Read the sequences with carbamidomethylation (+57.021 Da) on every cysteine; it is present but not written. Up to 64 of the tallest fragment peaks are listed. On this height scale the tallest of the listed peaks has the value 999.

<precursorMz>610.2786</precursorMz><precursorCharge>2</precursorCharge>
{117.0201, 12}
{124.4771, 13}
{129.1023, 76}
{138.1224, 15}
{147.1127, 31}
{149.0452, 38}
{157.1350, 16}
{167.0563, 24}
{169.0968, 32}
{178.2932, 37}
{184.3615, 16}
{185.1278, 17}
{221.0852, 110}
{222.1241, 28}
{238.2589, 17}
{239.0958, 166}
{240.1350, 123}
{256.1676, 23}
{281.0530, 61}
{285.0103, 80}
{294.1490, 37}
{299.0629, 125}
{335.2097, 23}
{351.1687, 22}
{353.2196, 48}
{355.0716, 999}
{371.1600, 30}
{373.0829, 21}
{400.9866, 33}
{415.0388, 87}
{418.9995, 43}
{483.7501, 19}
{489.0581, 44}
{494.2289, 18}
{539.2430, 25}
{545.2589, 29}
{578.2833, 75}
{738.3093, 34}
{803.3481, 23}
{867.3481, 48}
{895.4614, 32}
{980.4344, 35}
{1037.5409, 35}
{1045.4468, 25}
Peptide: (-17.03)-QKLEEDAEM(+15.99)K (confidence 0.90)
Precursor mass error: -1.0 ppm
Intensity explained: 22%
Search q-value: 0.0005
Taxon: Homo sapiens
Peak identities: y1-H2O+ = 129.1023, y1+ = 147.1127, b2-H2O+ = 222.1241, b2+ = 240.1350, y2+ = 294.1490, b3-H2O+ = 335.2097, b3+ = 353.2196, y4+ = 494.2289, y5-CH4SO+ = 545.2589, precursor-CH4SO++ = 578.2833, y6+ = 738.3093, y7-CH4SO+ = 803.3481, y7+ = 867.3481, y8+ = 980.4344

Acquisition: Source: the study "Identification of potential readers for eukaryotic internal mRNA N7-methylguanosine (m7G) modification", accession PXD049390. The origin of the sample is Homo sapiens. Digested with trypsin. Recorded on Orbitrap Fusion Lumos.